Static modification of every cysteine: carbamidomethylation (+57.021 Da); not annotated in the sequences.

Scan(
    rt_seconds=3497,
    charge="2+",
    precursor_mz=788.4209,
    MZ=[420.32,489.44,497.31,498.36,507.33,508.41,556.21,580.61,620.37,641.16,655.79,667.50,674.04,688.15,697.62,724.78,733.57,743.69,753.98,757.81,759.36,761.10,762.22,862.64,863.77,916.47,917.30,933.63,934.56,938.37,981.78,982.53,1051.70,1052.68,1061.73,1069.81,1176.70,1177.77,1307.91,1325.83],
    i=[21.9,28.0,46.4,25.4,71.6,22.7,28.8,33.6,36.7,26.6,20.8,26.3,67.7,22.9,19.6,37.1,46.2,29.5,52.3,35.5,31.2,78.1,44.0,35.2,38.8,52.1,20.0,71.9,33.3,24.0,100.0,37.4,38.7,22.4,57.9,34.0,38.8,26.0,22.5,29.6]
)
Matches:
1) QTGLDKAELISWSK, probability 99%
Modified residues: none | Elemental formula: C70H114N18O23 | Calculated monoisotopic mass: 1574.8304 Da | Precursor mass error: -2.0 ppm | Backbone bonds with an ion: 10 of 13 | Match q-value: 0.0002 | Protein: hexokinase (HK3, A0A8V0Y5M6) | Protein positions: 297-310 | Species: Gallus gallus | Stretches of unproven order: G3-L4, W12-K14
Fragment annotation: 933.63 [y8] | 507.33 [y4] | 674.04 [y12++] | 1061.73 [y9] | 497.31 [b5-H2O] | 733.57 [y6] | 1176.70 [y10] | 1051.70 [b10-H2O] | 724.78 [y13++] | 620.37 [y5] | 862.64 [y7] | 1069.81 [b10] | 934.56 [y8 isotope] | 1325.83 [b12-NH3] | 489.44 [y4-H2O] | 1177.77 [y10 isotope] | 508.41 [y4 isotope] | 420.32 [y3]

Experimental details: The sample analysed here came from Gallus gallus. Sperm protein content of fertile (fertility above 70%) and subfertile (below 40%) meat-type roosters was compared by label-free GeLC-MS/MS. The aim was to find proteins linked to sperm fertilizing ability. Sample details: material: spermatozoa. For digestion, trypsin was used. These spectra were measured on LTQ Orbitrap Velos. Fragment m/z values are accurate only to about 0.5.